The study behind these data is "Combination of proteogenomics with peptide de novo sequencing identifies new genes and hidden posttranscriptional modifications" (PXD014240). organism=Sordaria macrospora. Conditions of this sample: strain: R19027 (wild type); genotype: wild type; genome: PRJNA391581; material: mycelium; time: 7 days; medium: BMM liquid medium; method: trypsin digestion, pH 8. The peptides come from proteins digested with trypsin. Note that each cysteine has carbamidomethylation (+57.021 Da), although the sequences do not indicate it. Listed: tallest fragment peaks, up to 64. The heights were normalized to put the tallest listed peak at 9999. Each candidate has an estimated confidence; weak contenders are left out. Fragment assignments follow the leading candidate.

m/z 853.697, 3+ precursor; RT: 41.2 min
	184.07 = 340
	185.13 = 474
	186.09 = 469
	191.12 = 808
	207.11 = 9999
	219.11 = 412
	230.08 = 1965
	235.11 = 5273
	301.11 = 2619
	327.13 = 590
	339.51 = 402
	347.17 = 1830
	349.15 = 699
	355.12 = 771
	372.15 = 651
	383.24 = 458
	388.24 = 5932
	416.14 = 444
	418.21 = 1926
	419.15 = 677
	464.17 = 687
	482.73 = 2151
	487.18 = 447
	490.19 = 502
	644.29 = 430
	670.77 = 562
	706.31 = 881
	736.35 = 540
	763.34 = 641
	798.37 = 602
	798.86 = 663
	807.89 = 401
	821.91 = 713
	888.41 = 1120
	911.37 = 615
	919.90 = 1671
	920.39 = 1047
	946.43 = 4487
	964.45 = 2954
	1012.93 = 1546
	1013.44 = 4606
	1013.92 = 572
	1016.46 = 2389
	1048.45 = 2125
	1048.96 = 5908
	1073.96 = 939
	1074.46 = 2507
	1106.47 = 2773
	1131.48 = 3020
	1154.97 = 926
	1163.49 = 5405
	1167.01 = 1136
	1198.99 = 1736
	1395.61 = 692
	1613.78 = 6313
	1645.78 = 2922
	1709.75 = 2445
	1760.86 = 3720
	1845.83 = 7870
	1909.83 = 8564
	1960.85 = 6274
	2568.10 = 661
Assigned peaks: 207.11 is a2, 235.11 is b2, 301.11 is internal AND, 349.15 is b3, 372.15 is internal ANDA, 388.24 is y3, 464.17 is b4, 482.73 is y8²⁺, 706.31 is y12²⁺, 798.37 is y14²⁺, 919.90 is y16²⁺, 946.43 is y8-H2O, 964.45 is y8, 1012.93 is y18²⁺, 1016.46 is y19-CH4SO²⁺, 1048.45 is y19²⁺, 1709.75 is y15, 1845.83 is y17-CH4SO, 1909.83 is y17, 1960.85 is y18-CH4SO
Proposed peptide: YANDADAENAIANM(ox)DGQEFDGRR
Certainty: secure
Modifications: oxidation on M14 | Molecular formula: C103H155N33O42S | Protein: RRM domain-containing protein (SMACR_04282, A0A8S9A220) | Residues: 50-72 | Organism: Sordaria macrospora | Order taken from the database: Y1-A2, A10-I11, A12-D15, G16-D20, G21-R23